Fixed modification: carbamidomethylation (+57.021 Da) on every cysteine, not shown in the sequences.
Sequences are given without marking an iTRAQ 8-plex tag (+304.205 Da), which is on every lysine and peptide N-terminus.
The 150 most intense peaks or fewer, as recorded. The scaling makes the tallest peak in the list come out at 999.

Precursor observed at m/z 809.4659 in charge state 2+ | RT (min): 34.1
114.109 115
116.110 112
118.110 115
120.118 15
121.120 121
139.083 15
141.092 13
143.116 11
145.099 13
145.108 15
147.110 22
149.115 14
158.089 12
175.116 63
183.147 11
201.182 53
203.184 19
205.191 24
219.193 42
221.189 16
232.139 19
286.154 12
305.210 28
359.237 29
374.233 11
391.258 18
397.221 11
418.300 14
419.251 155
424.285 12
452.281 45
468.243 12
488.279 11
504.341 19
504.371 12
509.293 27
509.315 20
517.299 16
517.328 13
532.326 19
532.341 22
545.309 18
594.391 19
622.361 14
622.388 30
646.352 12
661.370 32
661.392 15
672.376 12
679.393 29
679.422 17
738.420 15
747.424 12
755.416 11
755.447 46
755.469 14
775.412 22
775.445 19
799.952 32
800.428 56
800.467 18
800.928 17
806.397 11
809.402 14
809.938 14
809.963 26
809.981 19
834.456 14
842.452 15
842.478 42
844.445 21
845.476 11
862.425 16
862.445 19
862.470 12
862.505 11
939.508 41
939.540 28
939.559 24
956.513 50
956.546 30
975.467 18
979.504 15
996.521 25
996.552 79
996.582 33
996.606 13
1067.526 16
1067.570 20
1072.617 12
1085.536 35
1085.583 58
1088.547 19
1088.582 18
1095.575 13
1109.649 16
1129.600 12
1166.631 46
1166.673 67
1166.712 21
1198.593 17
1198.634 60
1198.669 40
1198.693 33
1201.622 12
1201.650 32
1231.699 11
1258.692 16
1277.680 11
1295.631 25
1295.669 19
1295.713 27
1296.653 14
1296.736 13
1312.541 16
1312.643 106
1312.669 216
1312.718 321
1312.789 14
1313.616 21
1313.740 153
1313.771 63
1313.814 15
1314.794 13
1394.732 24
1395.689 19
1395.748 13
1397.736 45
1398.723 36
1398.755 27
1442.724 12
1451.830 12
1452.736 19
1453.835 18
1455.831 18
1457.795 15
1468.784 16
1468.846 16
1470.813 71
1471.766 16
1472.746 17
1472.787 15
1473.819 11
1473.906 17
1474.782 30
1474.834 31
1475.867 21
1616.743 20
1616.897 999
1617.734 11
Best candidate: FGIGPPVETIQR
Estimated confidence: 0.90
PTMs: only the fixed ones
Theoretical neutral mass: 1616.9193 Da
Explained intensity: 18%
Bond coverage: 8 of 11
Protein: Titin (TTN, A0ABI8A553)
Organism: Felis catus
Order not shown by the fragments: P6-V7, T9-Q11
What each peak is:
ion	m/z
reporter	114.11
reporter	116.11
reporter	118.11
reporter	120.12
reporter	121.12
y1	175.12
y2-NH3	286.15
a1	424.29
b1	452.28
b2	509.29
y4	517.30
a3	594.39
b3	622.39
y5	646.35
b4-H2O	661.39
b4	679.42
precursor-H2O++	800.47
y7	842.48
y8	939.54
y9-NH3	979.50
y9	996.55
y10	1109.65
y11	1166.67

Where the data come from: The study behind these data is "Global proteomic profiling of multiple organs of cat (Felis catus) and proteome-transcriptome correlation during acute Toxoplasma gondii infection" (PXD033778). Sample: Felis catus. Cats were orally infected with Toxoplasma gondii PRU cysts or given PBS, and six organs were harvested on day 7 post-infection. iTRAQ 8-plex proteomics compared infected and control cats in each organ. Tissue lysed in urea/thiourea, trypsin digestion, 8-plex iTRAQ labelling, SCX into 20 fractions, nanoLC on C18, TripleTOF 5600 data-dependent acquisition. Recorded for this sample: time: 7 days post-infection. Digest: trypsin. Tandem mass spectra were obtained on TripleTOF 5600.